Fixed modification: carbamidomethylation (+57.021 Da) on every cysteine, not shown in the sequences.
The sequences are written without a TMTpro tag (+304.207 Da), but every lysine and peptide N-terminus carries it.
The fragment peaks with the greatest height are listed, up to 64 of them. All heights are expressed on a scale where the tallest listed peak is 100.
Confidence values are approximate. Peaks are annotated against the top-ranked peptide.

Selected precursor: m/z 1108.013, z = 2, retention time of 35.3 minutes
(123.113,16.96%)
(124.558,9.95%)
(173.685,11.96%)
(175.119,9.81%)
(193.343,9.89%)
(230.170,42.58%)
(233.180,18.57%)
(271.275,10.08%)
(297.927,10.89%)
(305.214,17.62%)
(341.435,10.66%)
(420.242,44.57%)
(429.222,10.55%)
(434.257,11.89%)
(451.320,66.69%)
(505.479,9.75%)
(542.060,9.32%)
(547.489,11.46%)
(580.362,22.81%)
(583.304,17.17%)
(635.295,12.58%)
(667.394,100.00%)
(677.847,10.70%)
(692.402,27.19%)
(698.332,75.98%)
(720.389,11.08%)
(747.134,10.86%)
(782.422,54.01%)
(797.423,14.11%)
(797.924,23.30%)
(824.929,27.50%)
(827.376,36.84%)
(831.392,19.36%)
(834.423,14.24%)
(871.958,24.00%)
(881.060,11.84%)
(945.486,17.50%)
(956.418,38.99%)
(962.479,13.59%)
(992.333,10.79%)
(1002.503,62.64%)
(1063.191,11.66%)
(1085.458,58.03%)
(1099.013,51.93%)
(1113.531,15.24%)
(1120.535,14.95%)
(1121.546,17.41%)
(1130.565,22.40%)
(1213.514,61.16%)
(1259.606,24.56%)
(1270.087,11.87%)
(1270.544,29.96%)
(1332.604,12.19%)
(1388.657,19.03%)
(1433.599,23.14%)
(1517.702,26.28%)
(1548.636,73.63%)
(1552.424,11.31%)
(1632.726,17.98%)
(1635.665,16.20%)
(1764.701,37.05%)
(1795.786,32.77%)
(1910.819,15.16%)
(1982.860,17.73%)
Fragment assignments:
451.320 → y1+ +K
580.362 → y2+ +E
667.394 → y3+ +S
782.422 → y4+ +D
945.486 → y5+ +Y
1002.503 → y6+ +G
1130.565 → y7+ +Q
1259.606 → y8+ +E
1388.657 → y9+ +E
1517.702 → y10+ +E
1632.726 → y11+ +D
1795.786 → y12+ +Y
420.242 → b1+ +D
583.304 → b2+ +Y
698.332 → b3+ +D
827.376 → b4+ +E
956.418 → b5+ +E
1085.458 → b6+ +E
1213.514 → b7+ +Q
1270.544 → b8+ +G
1433.599 → b9+ +Y
1548.636 → b10+ +D
1635.665 → b11+ +S
1764.701 → b12+ +E
1113.531 → y7-NH3+
1099.013 → precursor-H2O++
305.214 → cleaved tag
Peptide: DYDEEEQGYDSEK
Confidence: almost certain, 99%
Modifications: only the fixed ones
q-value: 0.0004
Protein match: Serine and arginine-rich splicing factor 11 (Srsf11, E9Q6E5)
Protein's organism: Mus musculus
Observed mass: 2214.011 Da
Order not shown by the fragments: none

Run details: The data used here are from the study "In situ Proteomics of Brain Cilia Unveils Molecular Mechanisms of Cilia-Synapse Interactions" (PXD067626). Organism(s): Mus musculus. Experimental condition: extract: streptavidin-enriched biotinylated proteins; fraction: fraction 1. Enzymatic digestion was performed using trypsin. How were the ions fragmented? By HCD.